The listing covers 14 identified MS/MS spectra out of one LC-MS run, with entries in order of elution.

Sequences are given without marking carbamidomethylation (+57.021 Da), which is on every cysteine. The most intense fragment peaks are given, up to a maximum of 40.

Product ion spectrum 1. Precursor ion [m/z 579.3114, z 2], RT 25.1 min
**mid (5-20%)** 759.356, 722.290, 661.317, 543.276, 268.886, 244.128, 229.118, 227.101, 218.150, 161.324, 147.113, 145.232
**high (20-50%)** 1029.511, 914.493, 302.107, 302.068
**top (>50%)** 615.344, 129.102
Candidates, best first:
- KDLADPQATAK (99%)
Bond coverage: 5 of 10
Annotation: y1-H2O at 129.10, y1 at 147.11, y2 at 218.15, b2-NH3 at 227.10, int. DL at 229.12, b2 at 244.13, b5 at 543.28, y6 at 615.34, y9 at 914.49, y10 at 1029.51

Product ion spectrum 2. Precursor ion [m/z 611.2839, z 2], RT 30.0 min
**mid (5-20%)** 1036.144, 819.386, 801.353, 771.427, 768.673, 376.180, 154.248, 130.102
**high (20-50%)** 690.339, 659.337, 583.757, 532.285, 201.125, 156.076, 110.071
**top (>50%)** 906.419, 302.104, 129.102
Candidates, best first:
- SDLSESQVNDK (90%)
Bond coverage: 4 of 10
Annotation: y1-H2O at 129.10, y3 at 376.18, y6 at 690.34, y7 at 819.39, y8 at 906.42

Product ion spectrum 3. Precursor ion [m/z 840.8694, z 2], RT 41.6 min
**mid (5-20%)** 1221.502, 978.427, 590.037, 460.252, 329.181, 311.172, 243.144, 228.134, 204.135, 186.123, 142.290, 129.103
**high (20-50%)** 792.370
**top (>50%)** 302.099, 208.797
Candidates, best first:
- INTMNEDASMNANAGK (90%)
Bond coverage: 6 of 15
Annotation: y1-H2O at 129.10, y2-H2O at 186.12, y2 at 204.14, b2 at 228.13, b3-H2O at 311.17, b3 at 329.18, y5 at 460.25, y8 at 792.37, y10 at 978.43, b11 at 1221.50

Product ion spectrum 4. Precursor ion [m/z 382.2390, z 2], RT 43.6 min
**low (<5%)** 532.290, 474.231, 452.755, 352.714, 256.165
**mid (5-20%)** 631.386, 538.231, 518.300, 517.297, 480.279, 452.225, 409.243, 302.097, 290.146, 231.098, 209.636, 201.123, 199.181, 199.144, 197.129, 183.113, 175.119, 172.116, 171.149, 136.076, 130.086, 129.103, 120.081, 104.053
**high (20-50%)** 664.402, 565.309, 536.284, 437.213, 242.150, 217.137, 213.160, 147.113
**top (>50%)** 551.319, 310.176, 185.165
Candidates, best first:
- VIAGLYK (99%)
Bond coverage: 5 of 6
Annotation: y1-H2O at 129.10, y1-NH3 at 130.09, Imm-Y at 136.08, y1 at 147.11, a2 at 185.17, b2 at 213.16, int. IAG at 242.15, y2 at 310.18, y4 at 480.28, y5 at 551.32, y6 at 664.40

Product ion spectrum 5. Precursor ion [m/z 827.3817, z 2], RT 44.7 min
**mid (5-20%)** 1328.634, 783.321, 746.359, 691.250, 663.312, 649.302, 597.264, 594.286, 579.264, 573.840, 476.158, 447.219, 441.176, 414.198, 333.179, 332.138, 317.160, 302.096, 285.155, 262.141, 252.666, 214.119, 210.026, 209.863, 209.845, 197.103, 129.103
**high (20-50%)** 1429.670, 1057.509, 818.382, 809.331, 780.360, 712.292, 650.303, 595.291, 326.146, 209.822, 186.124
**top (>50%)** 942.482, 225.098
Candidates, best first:
- SHTDGVDPVGTCVGPR (90%)
Bond coverage: 7 of 15
Annotation: a2 at 197.10, b2 at 225.10, b3 at 326.15, b4 at 441.18, b6 at 597.26, b7 at 712.29, y7 at 746.36, b8 at 809.33, p-H2O^2+ at 818.38, y9 at 942.48, y10 at 1057.51, y13 at 1328.63, y14 at 1429.67

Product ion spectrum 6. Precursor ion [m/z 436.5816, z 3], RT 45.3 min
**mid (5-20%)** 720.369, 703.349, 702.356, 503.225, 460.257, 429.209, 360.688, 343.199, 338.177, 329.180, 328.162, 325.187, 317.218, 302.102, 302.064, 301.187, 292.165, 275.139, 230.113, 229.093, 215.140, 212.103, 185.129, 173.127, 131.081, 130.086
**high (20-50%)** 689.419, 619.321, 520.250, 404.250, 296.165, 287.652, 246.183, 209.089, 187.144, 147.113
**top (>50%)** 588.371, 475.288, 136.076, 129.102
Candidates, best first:
- YKGGNVTLASAVK (99%)
Bond coverage: 9 of 12
Annotation: y1-H2O at 129.10, y1-NH3 at 130.09, Imm-Y at 136.08, y1 at 147.11, int. LA at 185.13, int. TL-CO at 187.14, int. ASA-H2O at 212.10, int. TL at 215.14, int. GGN at 229.09, int. ASA at 230.11, y2 at 246.18, b2-NH3 at 275.14, b2 at 292.17, y3 at 317.22, int. GGNV at 328.16, int. ASAV at 329.18, int. LASA at 343.20, b7^2+ at 360.69, y4 at 404.25, y5 at 475.29, b5-NH3 at 503.23, b5 at 520.25, y6 at 588.37, b6 at 619.32, y7 at 689.42, b7-H2O at 702.36, b7 at 720.37

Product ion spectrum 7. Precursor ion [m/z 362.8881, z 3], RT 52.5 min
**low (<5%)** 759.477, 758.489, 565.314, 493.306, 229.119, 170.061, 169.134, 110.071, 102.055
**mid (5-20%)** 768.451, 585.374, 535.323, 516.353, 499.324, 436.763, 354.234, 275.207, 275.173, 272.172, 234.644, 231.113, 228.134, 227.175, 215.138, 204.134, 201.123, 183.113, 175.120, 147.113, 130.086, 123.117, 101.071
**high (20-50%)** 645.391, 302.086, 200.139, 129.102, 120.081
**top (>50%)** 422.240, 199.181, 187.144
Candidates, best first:
- TLNLEQLKK (99%)
Bond coverage: 6 of 8
Annotation: Imm-Q at 101.07, Imm-E at 102.06, y1-H2O at 129.10, y1-NH3 at 130.09, y1 at 147.11, a2 at 187.14, b2 at 215.14, y2 at 275.21, y7^2+ at 436.76, y8^2+ at 493.31, y4-NH3 at 499.32, y4 at 516.35, y5 at 645.39

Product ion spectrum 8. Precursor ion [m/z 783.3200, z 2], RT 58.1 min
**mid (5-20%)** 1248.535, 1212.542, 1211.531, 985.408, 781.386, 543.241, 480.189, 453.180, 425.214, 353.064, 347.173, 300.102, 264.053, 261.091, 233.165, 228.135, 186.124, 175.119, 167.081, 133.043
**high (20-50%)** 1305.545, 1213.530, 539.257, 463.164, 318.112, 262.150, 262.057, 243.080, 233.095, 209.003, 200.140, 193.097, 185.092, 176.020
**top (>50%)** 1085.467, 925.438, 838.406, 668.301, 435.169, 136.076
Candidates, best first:
- EMGYCSGIENYSR (99%)
Bond coverage: 11 of 12
Annotation: Imm-C(cam) at 133.04, Imm-Y at 136.08, y1 at 175.12, a2 at 233.10, b2-H2O at 243.08, b2 at 261.09, y2 at 262.15, b3-H2O at 300.10, b3 at 318.11, y3 at 425.21, b4-H2O at 463.16, y4 at 539.26, y9^2+ at 543.24, y5 at 668.30, y6 at 781.39, y7 at 838.41, y8 at 925.44, y9 at 1085.47, y10 at 1248.54, y11 at 1305.55

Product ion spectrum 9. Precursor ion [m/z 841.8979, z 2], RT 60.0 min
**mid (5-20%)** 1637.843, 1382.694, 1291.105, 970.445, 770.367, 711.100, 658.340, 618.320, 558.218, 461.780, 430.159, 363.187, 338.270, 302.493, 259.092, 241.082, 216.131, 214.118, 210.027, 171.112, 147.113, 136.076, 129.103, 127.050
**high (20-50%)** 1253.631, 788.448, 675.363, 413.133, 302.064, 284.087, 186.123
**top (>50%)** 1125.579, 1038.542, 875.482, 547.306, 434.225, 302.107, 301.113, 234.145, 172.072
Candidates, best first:
- GNEEQSYSIQLAESK (99%)
Bond coverage: 13 of 14
Annotation: y1-H2O at 129.10, Imm-Y at 136.08, y1 at 147.11, b2 at 172.07, y2-H2O at 216.13, y2 at 234.15, int. EE-H2O at 241.08, int. EE at 259.09, b3-NH3 at 284.09, b3 at 301.11, y3 at 363.19, b4-NH3 at 413.13, b4 at 430.16, y4 at 434.23, y5 at 547.31, b5 at 558.22, y11-H2O^2+ at 618.32, y6-NH3 at 658.34, y6 at 675.36, y7 at 788.45, y8 at 875.48, y9 at 1038.54, y10 at 1125.58, y11 at 1253.63, y12 at 1382.69

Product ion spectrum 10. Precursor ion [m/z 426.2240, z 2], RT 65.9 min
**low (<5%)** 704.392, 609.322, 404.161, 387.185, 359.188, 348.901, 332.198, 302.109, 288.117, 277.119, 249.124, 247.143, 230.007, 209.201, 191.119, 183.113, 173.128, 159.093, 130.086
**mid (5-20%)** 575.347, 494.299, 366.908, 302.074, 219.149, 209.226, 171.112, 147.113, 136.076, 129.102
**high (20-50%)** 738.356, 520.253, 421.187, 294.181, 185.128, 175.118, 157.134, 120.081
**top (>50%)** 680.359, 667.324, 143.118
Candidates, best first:
- IAFVMDR (99%)
Bond coverage: 5 of 6
Annotation: Imm-F at 120.08, a2 at 157.13, y1 at 175.12, b2 at 185.13, int. FV-CO at 219.15, int. FV at 247.14, b3 at 332.20, y3-NH3 at 404.16, y3 at 421.19, y4 at 520.25, y5 at 667.32, y6 at 738.36

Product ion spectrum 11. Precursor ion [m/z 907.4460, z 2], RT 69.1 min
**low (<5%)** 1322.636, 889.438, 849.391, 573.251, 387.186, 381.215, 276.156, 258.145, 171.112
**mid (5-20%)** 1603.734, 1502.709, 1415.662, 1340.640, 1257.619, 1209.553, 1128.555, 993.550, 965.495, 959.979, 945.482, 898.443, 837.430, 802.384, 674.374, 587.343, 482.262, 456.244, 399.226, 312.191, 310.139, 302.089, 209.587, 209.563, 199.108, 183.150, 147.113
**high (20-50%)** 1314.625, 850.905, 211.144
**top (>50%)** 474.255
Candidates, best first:
- LPTSTGEYQYSLPTEK (99%)
Bond coverage: 14 of 15
Annotation: y1 at 147.11, int. PT-CO at 171.11, a2 at 183.15, int. PT at 199.11, b2 at 211.14, y2-H2O at 258.15, y2 at 276.16, b3 at 312.19, b4-H2O at 381.22, int. PTST at 387.19, b4 at 399.23, y4-H2O at 456.24, y4 at 474.26, b5-H2O at 482.26, int. PTSTGE at 573.25, y5 at 587.34, y6 at 674.37, y14^2+ at 802.38, y7 at 837.43, b8 at 849.39, y15^2+ at 850.91, p-H2O^2+ at 898.44, y8 at 965.50, y9 at 1128.56, b11-H2O at 1209.55, y10 at 1257.62, y11 at 1314.63, b12-H2O at 1322.64, b12 at 1340.64, y12 at 1415.66, y13 at 1502.71, y14 at 1603.73

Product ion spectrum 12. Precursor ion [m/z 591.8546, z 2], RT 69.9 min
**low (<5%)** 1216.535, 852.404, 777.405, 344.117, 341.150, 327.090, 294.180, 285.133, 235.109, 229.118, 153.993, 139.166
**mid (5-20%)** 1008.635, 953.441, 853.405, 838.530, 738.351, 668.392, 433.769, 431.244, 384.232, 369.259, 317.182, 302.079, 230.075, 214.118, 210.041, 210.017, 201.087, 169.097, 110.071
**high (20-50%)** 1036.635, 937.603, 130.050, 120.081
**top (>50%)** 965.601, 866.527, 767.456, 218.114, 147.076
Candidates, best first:
- VLRPAMVVVAQ (99%)
Bond coverage: 6 of 10
Annotation: y1-NH3 at 130.05, y1 at 147.08, int. PA at 169.10, y2-NH3 at 201.09, y2 at 218.11, y3 at 317.18, b3 at 369.26, b7^2+ at 384.23, b8^2+ at 433.77, b6 at 668.39, b7 at 767.46, a8 at 838.53, b8 at 866.53, a9 at 937.60, b9 at 965.60, a10 at 1008.64, b10 at 1036.64

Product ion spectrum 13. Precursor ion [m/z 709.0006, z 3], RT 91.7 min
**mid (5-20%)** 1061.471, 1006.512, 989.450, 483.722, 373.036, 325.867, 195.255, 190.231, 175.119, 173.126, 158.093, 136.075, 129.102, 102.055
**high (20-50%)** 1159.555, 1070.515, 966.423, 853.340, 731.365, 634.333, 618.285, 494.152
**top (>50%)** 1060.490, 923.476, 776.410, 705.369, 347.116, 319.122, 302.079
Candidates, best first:
- HLPEDM[+15.9949]NLVAEEIDEQAR (90%)
Bond coverage: 7 of 17
Annotation: Imm-E at 102.06, y1-NH3 at 158.09, y1 at 175.12, b8^2+ at 483.72, y5 at 618.29, y6 at 731.37, b7 at 853.34, b8 at 966.42, y8 at 989.45, y9 at 1060.49, y10 at 1159.56
Likely co-fragmented peptide: CWM[+15.9949]FAALNTMR [z=2] - b2 at 347.12, b3 at 494.15, y5 at 634.33, y6 at 705.37, y7 at 776.41, y8 at 923.48, y9 at 1070.52

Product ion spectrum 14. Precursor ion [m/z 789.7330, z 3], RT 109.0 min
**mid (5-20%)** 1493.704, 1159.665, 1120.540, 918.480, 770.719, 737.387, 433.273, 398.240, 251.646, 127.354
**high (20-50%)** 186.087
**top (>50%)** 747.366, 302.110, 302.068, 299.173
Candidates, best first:
- NALVAYLEPFESQLSADSKER (90%)
Bond coverage: 5 of 20
Annotation: b2 at 186.09, b3 at 299.17, b4 at 398.24, y13^2+ at 747.37, y10 at 1120.54, y13 at 1493.70

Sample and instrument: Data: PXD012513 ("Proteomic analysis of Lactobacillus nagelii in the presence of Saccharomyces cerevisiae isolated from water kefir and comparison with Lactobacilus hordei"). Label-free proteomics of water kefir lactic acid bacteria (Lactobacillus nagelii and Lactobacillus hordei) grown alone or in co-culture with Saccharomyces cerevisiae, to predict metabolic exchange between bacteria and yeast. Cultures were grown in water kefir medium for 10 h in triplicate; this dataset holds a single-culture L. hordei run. Experimental condition: organism: Liquorilactobacillus hordei; strain: TMW 1.1822; material: whole culture cells; treatment: none (single culture); time: 10 hour; medium: water kefir medium. Proteolytic enzyme: trypsin. Run on Q Exactive HF, fragmented with HCD.